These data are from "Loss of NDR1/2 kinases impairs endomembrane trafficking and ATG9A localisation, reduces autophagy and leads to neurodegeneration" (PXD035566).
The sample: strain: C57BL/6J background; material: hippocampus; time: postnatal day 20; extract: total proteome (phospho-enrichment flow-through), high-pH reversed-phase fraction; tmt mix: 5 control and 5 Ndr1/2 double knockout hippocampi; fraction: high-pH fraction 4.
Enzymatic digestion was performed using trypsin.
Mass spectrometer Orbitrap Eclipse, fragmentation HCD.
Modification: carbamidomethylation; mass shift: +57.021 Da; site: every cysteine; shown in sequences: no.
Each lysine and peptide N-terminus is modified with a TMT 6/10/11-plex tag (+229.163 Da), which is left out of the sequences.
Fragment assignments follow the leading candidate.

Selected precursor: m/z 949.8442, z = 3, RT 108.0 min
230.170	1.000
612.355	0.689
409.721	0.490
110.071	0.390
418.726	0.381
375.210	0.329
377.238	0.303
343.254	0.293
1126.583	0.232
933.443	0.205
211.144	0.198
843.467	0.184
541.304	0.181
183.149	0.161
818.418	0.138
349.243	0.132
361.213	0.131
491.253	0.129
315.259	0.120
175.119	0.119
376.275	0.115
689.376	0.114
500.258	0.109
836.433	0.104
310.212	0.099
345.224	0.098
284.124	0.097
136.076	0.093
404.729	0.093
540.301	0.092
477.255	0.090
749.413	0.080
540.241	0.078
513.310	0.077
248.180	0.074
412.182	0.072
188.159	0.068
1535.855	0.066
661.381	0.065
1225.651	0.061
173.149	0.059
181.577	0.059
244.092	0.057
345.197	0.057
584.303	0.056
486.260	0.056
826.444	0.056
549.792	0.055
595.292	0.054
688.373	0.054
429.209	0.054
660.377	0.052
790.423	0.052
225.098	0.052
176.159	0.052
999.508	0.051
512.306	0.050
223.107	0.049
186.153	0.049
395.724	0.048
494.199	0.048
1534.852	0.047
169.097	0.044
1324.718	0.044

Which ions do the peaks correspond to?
{"175.119": "y1", "345.224": "y3", "843.467": "y7", "1126.583": "y10", "1225.651": "y11", "1324.718": "y12", "1534.852": "y14", "343.254": "b1", "612.355": "b4", "749.413": "b5", "375.210": "b5 2+", "418.726": "b6 2+", "999.508": "b7", "500.258": "b7 2+", "549.792": "b8 2+", "826.444": "y7-NH3", "409.721": "b6-H2O 2+", "491.253": "b7-H2O 2+", "584.303": "b9-H2O 2+", "315.259": "a1", "169.097": "int PA", "183.149": "int PL-CO", "211.144": "int PL", "225.098": "int HS", "244.092": "int DQ", "284.124": "int PAD", "310.212": "int PLV", "412.182": "int PADQ", "494.199": "int PGDHS", "540.241": "int PADQQ", "110.071": "imm(H)", "136.076": "imm(Y)", "230.170": "whole tag", "1535.855": "y14 M+1"}

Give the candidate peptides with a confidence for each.
LPGDHSYVSQPLVVPADQQLEIGR (99%)

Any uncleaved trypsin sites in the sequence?
No.

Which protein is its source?
Family with sequence similarity 171, member A1 (Fam171a1, A2ATK9), residues 590 to 613.